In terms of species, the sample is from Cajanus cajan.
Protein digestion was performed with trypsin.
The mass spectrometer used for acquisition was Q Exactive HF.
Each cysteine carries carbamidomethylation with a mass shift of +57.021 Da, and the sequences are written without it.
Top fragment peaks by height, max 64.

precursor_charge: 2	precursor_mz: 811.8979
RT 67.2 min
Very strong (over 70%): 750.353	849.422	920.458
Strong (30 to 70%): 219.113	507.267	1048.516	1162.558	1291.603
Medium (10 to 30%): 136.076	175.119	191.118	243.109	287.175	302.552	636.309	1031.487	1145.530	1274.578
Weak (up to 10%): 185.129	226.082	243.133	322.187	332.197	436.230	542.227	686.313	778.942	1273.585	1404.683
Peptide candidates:
1) FAIENQAVNEANFR - secure, 99%
Formula: C71H107N21O23; Theoretical neutral mass: 1621.7849 Da; Mass error: -2.2 ppm; Backbone bonds with an ion: 12 of 13; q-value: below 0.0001; Protein match: Pyroglutamyl-peptidase I (KK1_010876, A0A151TX01); Protein positions: 103-116; Protein's organism: Cajanus cajan
Assignments:
175.119: y1
185.129: int AI
191.118: a2
219.113: b2
243.109: int NQ
243.133: int IE
322.187: y2
332.197: b3
436.230: y3
507.267: y4
636.309: y5
686.313: b6-NH3
750.353: y6
849.422: y7
920.458: y8
1031.487: y9-NH3
1048.516: y9
1145.530: y10-NH3
1162.558: y10
1273.585: y11-H2O
1274.578: y11-NH3
1291.603: y11
1404.683: y12